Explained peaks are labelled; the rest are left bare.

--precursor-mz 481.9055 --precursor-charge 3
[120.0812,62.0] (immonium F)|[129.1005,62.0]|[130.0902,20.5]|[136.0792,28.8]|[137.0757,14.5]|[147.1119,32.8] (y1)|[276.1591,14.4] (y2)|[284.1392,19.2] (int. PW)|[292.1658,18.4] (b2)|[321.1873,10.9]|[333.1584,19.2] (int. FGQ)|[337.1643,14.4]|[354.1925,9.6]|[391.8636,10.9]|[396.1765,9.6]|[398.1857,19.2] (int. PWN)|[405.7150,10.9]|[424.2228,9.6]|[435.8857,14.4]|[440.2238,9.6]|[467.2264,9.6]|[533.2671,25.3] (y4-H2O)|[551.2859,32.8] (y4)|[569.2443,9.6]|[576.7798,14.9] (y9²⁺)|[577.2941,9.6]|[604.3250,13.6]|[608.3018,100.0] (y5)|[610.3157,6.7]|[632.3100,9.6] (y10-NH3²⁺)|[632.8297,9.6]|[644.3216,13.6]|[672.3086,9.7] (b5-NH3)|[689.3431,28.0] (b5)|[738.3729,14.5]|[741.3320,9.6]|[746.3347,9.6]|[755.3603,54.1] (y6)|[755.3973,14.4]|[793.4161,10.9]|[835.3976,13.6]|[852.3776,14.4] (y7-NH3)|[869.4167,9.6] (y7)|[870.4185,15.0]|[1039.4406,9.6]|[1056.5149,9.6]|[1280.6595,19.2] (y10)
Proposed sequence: YKPWNFGQFEK
Confidence in the match: 99%
Formula: C71H94N16O17 | Share of listed intensity explained: 55%

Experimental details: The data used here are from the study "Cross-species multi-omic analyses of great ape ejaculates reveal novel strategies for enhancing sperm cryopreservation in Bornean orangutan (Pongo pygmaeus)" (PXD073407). The study covers Pan troglodytes and Pongo pygmaeus. Sample conditions: material: seminal plasma. Cleavage enzyme: trypsin. Data were collected on Orbitrap Fusion.